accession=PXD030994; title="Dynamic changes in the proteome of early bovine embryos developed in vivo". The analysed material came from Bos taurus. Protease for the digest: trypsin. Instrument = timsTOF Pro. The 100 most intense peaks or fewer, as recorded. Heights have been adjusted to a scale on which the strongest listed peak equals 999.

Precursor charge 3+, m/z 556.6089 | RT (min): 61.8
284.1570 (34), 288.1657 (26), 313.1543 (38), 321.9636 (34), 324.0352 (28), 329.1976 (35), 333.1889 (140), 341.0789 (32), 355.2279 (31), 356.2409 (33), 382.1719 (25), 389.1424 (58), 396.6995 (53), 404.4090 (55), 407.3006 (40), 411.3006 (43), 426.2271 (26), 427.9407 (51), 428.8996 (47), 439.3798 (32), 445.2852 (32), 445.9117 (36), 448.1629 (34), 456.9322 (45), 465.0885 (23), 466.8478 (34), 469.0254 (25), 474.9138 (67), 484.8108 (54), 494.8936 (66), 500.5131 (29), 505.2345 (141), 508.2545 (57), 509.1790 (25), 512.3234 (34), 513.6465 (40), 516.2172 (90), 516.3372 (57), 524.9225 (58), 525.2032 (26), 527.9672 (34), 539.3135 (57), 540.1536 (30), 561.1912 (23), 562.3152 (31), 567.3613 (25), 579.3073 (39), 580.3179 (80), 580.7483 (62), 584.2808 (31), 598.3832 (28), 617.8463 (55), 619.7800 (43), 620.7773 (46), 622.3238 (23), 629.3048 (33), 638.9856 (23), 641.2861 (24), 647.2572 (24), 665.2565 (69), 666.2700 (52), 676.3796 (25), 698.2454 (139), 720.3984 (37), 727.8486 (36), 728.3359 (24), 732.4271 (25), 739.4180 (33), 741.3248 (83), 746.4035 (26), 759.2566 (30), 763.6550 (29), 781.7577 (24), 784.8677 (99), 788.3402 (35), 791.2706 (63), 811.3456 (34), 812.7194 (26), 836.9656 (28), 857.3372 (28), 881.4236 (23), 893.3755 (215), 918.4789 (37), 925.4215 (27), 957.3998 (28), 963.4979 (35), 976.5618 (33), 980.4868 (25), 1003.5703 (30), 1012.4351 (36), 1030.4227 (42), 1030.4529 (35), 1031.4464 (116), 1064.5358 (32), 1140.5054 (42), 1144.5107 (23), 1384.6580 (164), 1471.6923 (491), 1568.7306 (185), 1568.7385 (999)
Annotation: 333.1889 is y2+, 505.2345 is y4+, 665.2565 is y5+, 893.3755 is y7+, 1030.4529 is y8+, 1384.6580 is y12+, 1471.6923 is y13+, 1568.7385 is y14+, 784.8677 is y14++, 284.1570 is b3+, 1003.5703 is b10+, 647.2572 is y5-H2O+, 1012.4351 is y8-H2O+, 727.8486 is y13-NH3++, 355.2279 is internal-GALI, 389.1424 is internal-DIC(cam), 539.3135 is internal-PSGALI
ID: VPSGALIHDIC(cam)GDWK
Conf.: 0.99
Lower-ranked matches: none found
Elemental formula: C74H114N20O22S; Precursor error: -5.3 ppm; Matched intensity: 43%; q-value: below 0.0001; Source protein: NACHT domain-containing protein (LOC100301263, G3N2C1); Protein's organism: Bos taurus; Measured neutral mass: 1666.805 Da